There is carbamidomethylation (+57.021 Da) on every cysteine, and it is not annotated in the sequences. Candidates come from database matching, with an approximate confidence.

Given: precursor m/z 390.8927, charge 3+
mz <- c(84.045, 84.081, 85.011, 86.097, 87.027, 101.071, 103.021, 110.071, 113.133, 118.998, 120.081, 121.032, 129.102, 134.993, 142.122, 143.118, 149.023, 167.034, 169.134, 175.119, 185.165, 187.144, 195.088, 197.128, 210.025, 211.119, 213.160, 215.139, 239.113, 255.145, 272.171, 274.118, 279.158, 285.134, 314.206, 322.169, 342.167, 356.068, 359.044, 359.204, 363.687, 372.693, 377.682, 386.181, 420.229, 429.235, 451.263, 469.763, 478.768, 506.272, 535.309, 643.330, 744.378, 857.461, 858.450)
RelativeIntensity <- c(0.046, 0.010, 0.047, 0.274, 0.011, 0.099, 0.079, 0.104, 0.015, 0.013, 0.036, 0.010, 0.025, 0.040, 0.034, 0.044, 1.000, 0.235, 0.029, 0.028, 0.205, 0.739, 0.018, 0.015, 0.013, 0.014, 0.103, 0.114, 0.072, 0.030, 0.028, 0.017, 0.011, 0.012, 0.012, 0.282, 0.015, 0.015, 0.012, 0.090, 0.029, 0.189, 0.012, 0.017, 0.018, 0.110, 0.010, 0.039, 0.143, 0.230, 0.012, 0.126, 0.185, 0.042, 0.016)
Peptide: TLVLTHFSPR (99%)
Modifications: none | Calculated mass: 1169.6557 Da | Explained intensity: 64%
Assigned peaks: 86.097 [L/I immonium], 110.071 [H immonium], 120.081 [F immonium], 175.119 [y(1)], 185.165 [internal-LV-CO], 187.144 [a(2)], 197.128 [b(2)-H2O], 211.119 [internal-TH-CO], 213.160 [internal-LV], 215.139 [b(2)], 239.113 [internal-TH], 255.145 [y(2)-NH3], 272.171 [y(2)], 285.134 [internal-HF], 314.206 [b(3)], 322.169 [y(5)²⁺], 359.204 [y(3)], 363.687 [y(6)-H2O²⁺], 372.693 [y(6)²⁺], 386.181 [internal-THF], 420.229 [y(7)-H2O²⁺], 429.235 [y(7)²⁺], 451.263 [internal-VLTH], 469.763 [y(8)-H2O²⁺], 478.768 [y(8)²⁺], 506.272 [y(4)], 535.309 [y(9)²⁺], 643.330 [y(5)], 744.378 [y(6)], 857.461 [y(7)]

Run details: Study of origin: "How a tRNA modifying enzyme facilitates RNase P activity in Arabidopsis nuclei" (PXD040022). The specimen is from Nicotiana benthamiana. The study examines protein partners of Arabidopsis nuclear RNase P and RNase Z, focusing on the tRNA methyltransferase TRM1A. Tagged Arabidopsis TRM1A (CFP-HA) was transiently expressed in Nicotiana benthamiana leaves, alone or together with FLAG-tagged nuclear RNase Z (TRZ3), and co-purifying proteins were identified by immunoprecipitation and mass spectrometry in triplicate. Recorded for this sample: material: leaves; extract: immunoprecipitation. Protease used: trypsin. Analysis was carried out on Q Exactive.